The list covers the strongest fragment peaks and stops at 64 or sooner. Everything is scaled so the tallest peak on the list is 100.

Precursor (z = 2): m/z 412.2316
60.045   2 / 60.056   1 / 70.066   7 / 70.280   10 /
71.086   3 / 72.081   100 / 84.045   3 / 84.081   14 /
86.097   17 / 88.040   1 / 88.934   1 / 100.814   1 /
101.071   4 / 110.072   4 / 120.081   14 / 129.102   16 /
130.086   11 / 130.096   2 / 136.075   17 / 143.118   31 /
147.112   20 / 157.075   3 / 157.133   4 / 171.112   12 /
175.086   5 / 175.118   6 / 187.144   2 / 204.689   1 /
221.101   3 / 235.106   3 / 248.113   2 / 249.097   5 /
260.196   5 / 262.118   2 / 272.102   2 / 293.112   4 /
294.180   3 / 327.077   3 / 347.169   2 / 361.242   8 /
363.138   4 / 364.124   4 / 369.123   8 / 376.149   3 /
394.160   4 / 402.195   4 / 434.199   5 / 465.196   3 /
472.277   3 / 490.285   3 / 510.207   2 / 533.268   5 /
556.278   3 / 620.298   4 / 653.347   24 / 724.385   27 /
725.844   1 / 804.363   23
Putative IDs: {"VAYETLK": "almost certain"}
Error: -0.1 ppm
Explained intensity: 68%
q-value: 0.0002
Protein match: YceI-like domain-containing protein (SAMN05444388_101123, A0A1M5FVS6)
Neutral mass: 822.449 Da
Fragment ions: 72.08 (Imm-V) | 84.05 (Imm-E-H2O) | 84.08 (Imm-K-NH3) | 86.10 (Imm-L/I) | 129.10 (y1-H2O) | 130.09 (y1-NH3) | 136.08 (Imm-Y) | 143.12 (a2) | 147.11 (y1) | 171.11 (b2) | 235.11 (AY internal) | 260.20 (y2) | 293.11 (YE internal) | 361.24 (y3) | 376.15 (YET-H2O internal) | 394.16 (YET internal) | 465.20 (AYET internal) | 472.28 (y4-H2O) | 490.29 (y4) | 653.35 (y5) | 724.39 (y6)

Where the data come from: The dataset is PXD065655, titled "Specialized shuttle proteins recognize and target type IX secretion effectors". The sample was sourced from Flavobacterium johnsoniae. Experimental condition: strain: CJ1827 (streptomycin-resistant derivative of ATCC 17061); material: cell lysate; medium: Casitone Yeast Extract (CYE); extract: anti-GFP co-immunoprecipitation after DSSO cross-linking. Proteins were proteolysed with trypsin. The mass spectrometer used for acquisition was Q Exactive Plus. Fragments with a clear isotope pattern were recalculated as singly charged ions.